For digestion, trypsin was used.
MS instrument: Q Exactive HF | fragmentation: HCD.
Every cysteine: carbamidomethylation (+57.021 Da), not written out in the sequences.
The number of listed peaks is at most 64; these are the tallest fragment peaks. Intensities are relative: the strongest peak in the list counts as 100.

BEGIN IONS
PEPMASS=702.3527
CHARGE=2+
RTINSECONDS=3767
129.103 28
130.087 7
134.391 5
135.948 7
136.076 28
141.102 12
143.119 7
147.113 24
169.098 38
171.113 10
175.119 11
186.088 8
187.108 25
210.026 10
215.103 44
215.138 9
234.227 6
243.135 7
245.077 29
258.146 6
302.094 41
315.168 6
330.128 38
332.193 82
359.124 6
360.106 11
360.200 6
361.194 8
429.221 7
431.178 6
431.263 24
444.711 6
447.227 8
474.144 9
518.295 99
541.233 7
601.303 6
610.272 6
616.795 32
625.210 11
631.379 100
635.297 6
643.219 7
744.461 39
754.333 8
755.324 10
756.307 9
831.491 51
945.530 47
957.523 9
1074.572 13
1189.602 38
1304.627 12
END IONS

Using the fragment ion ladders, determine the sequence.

The precursor's neutral mass is 1402.691 Da, given m/z 702.3527 and charge 2+.

y series, read from the C-terminus, beginning at water plus a proton (19.018):
y1 147.113: +128.095 = K
y3 332.193: +185.080 = perhaps A + N, or G + Q (order unknown)
y4 431.263: +99.070 = V
y5 518.295: +87.032 = S
y6 631.379: +113.084 = L/I
y7 744.461: +113.082 = L/I
y8 831.491: +87.030 = S
y9 945.530: +114.039 = N
y10 1074.572: +129.042 = E
y11 1189.602: +115.030 = D
y12 1304.627: +115.025 = D
From the end of the y ladder to the whole peptide (MH+): 99.07 = V

Reading from the N-terminal end, the b series starts at a proton (1.007):
b2 215.103: +214.096 = perhaps D + V (order unknown)
b3 330.128: +115.025 = D

Combined: VDDENSLLSV(185.080 Da)K. These steps give only the mass of each gap. L stands for leucine or isoleucine, which have the same mass.

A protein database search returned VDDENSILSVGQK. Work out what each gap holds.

Gap 185.080 -> GQ (185.080)
Calculated mass 1402.694 Da; observed 1402.691 Da.

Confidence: secure
Peak assignments: 147.113 = y1; 332.193 = y3; 431.263 = y4; 518.295 = y5; 631.379 = y6; 744.461 = y7; 831.491 = y8; 945.530 = y9; 1074.572 = y10; 1189.602 = y11; 1304.627 = y12; 215.103 = b2; 330.128 = b3; 129.103 = y1-H2O; 130.087 = y1-NH3; 258.146 = y2-NH3; 315.168 = y3-NH3; 643.219 = b6-NH3; 755.324 = b7-H2O; 756.307 = b7-NH3; 187.108 = a2; 186.088 = int. GQ; 245.077 = int. DE; 360.106 = int. DDE; 474.144 = int. DDEN